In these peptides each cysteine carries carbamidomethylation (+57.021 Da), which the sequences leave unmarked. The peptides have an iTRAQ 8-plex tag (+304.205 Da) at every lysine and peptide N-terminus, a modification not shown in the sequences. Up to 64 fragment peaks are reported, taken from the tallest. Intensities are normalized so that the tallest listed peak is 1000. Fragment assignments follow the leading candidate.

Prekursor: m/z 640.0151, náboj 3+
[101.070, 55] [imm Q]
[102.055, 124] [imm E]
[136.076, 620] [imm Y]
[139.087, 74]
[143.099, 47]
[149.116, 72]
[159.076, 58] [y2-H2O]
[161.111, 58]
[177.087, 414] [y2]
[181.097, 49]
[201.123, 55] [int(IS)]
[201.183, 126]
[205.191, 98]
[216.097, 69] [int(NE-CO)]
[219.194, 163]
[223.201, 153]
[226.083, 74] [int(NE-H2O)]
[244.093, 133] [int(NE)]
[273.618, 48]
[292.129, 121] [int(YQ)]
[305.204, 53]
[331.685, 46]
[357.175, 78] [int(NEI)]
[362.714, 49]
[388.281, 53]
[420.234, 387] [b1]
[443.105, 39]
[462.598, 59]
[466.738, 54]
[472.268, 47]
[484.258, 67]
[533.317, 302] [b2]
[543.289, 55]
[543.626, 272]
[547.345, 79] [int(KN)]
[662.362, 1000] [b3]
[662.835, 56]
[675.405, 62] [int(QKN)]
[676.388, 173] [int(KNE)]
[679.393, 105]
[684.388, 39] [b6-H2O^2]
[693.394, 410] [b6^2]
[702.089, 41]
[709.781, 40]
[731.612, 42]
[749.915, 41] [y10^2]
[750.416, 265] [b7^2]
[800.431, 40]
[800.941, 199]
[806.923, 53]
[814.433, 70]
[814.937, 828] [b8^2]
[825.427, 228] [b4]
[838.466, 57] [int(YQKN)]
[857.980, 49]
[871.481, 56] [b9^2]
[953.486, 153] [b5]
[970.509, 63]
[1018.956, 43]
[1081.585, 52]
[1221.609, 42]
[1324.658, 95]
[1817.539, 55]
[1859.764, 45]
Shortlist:
  DIEYQKNEISA (0.99)
PTMs: only the fixed ones
Elemental formula: C70[13C]14H136N20[15N]2O28
Calculated mass: 1917.0305 Da
Precursor error: -3.7 ppm
Bonds covered: 9 of 10

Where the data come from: Biological source: Phaeodactylum tricornutum. Sample conditions: material: cells; fraction: fraction 4. The mass spectrometer used for acquisition was LTQ Orbitrap Velos.